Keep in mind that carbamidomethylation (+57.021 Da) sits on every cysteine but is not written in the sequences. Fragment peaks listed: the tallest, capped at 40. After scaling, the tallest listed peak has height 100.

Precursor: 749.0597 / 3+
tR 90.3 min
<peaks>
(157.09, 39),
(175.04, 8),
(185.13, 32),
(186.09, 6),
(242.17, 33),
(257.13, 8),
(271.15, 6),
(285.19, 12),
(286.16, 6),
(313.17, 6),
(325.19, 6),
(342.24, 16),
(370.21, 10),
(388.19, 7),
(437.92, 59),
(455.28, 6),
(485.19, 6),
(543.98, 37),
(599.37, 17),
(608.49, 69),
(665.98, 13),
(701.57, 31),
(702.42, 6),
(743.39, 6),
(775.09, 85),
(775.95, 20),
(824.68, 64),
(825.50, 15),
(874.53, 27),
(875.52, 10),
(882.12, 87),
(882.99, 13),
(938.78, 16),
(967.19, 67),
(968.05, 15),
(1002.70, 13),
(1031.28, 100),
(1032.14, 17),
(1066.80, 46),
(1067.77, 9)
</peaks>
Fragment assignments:
* 157.09 = y1-H2O or a2
* 175.04 = y1
* 185.13 = b2
* 242.17 = b3
* 285.19 = a4
* 342.24 = a5
* 370.21 = b5
* 388.19 = y6++
* 437.92 = y7++
* 455.28 = a6
* 543.98 = y9++
* 599.37 = y10-H2O++
* 608.49 = y10++
* 665.98 = y11++
* 701.57 = y12++
* 743.39 = parent-H2O+++
* 775.09 = y13++
* 824.68 = y14++
* 874.53 = y7
* 875.52 = y7 isotope
* 882.12 = y15++
* 938.78 = y16++
* 967.19 = y17++
* 1002.70 = y18++
* 1031.28 = y19++
* 1066.80 = y20++
Proposed peptides:
1. IAGAGLDVFADEPDVPYALRR | favoured, 70%
2. LAGAGLDVFADEPDVPYALRR | outside chance, 30%

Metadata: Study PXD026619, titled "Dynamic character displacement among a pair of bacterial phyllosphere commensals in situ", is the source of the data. Species in the dataset: Rhizobium sp. Leaf68 and Sphingomonas sp. Leaf257. Peptides were produced with trypsin as the protease. Setup: Orbitrap Fusion, HCD. Fragment tolerance: 0.5 m/z.